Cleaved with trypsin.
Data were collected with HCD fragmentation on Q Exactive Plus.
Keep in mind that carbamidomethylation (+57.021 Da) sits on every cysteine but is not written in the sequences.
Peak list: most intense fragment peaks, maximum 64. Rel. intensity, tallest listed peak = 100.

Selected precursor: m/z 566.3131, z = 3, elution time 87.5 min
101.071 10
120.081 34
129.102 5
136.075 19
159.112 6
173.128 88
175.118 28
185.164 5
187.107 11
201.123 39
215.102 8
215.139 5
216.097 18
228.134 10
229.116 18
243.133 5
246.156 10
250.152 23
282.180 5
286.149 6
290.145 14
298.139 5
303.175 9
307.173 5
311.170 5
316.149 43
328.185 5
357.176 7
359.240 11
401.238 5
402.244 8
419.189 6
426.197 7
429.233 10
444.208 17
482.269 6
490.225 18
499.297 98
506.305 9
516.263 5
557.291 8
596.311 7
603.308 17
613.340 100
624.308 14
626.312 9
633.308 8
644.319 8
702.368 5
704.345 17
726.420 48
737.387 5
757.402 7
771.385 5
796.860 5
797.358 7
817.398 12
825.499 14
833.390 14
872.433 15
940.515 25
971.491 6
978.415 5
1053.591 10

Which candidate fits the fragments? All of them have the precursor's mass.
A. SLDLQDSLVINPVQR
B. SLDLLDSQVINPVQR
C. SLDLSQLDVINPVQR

C

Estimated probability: 0.99
Peaks accounted for:
613.340 → y5
499.297 → y4
173.128 → a2
726.420 → y6
316.149 → b3
201.123 → b2
175.118 → y1
940.515 → y8
250.152 → y4++
216.097 → int(SQ)
229.116 → int(LD)
444.208 → int(DLSQ)
872.433 → b8
825.499 → y7
187.107 → int(DV-CO)
1053.591 → y9
101.071 → Q immonium
429.233 → b4
228.134 → int(IN)
303.175 → y2
626.312 → b6-H2O
644.319 → b6
402.244 → y3
215.102 → int(DV)
757.402 → b7
596.311 → y5-NH3
357.176 → int(QLD)
971.491 → b9
482.269 → y4-NH3
286.149 → y2-NH3
311.170 → int(NPV)
298.139 → b3-H2O
328.185 → int(LDV)
307.173 → y5++
516.263 → b5
401.238 → a4